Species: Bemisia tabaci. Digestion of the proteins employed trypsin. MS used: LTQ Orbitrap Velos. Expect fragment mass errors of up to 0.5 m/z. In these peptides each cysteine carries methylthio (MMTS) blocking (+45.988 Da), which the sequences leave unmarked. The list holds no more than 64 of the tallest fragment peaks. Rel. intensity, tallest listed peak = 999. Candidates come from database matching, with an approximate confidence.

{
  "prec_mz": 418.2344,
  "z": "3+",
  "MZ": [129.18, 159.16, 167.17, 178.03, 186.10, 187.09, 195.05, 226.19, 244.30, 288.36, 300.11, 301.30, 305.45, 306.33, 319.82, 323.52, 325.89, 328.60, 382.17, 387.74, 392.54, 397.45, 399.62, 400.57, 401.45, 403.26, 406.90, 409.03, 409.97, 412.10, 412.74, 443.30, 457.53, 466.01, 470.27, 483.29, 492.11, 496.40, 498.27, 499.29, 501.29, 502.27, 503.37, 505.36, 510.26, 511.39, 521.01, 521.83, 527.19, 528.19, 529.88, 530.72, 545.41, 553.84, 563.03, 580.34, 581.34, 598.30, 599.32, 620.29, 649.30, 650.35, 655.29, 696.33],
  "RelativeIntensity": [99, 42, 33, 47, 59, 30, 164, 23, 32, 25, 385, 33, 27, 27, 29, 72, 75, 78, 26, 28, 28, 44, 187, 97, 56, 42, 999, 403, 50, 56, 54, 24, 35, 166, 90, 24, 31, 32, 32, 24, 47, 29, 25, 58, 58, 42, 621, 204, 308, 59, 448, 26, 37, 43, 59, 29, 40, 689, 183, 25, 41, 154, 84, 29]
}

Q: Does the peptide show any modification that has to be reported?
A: No modifications to list.

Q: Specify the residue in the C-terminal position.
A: Lysine (K).

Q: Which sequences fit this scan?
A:
1. GHQFGKPSIGPK (90%)

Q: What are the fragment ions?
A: y5 = 501.29 | y6^2+ = 300.11 | y9^2+ = 466.01 | y10^2+ = 529.88 | y11^3+ = 399.62 | b2 = 195.05 | b4 = 470.27 | b5 = 527.19 | b6 = 655.29 | y5-H2O = 483.29 | y6 or y11^2+ = 598.30 | b5 13C = 528.19

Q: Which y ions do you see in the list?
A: y5, y6, y9, y10 and y11.